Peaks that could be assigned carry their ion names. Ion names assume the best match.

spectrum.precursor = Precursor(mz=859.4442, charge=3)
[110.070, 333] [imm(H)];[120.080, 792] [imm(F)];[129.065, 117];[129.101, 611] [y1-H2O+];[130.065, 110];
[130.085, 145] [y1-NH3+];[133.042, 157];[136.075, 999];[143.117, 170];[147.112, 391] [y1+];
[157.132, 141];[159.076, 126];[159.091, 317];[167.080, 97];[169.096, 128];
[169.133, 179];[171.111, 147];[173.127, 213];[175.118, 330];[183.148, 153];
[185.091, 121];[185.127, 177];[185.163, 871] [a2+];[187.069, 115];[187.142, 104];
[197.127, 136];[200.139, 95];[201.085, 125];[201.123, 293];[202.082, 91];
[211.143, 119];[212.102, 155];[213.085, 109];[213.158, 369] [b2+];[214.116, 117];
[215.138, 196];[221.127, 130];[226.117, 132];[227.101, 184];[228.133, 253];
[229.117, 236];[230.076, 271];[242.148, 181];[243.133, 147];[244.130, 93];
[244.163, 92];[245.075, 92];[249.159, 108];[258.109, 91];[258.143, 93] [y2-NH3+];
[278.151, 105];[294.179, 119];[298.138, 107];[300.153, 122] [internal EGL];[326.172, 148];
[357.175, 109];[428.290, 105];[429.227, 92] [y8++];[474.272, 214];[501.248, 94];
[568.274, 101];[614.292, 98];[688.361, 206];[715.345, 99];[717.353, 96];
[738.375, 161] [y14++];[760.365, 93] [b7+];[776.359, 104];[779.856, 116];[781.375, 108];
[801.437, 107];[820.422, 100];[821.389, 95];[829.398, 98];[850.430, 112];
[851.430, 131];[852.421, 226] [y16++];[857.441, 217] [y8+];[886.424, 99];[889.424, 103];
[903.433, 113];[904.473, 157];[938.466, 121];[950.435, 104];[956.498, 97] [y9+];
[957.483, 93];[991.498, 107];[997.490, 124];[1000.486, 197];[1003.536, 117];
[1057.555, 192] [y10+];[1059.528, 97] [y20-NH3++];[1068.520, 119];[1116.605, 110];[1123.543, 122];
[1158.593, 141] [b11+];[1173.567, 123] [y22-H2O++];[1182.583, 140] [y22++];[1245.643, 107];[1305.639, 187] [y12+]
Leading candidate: VINDNFGIVEGLM[+15.9949]TTVHATTATQK [90%]
Formula: C111H182N30O38S; Theoretical neutral mass: 2575.2952 Da; Precursor error: +6.0 ppm; Cleavages seen: 10 of 23; Measured neutral mass: 2575.311 Da; Stretches of unproven order: V1-I2, N3-G7, V9-E10, M13-T14, H17-Q23

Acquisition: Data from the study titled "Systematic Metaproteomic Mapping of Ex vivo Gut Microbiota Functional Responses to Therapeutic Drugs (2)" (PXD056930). Sample conditions: organism: human gut metagenome; material: feces (ex vivo cultured gut microbiota). Proteolysis was carried out with trypsin. Tandem mass spectra were obtained on Orbitrap Exploris 480 by means of HCD fragmentation.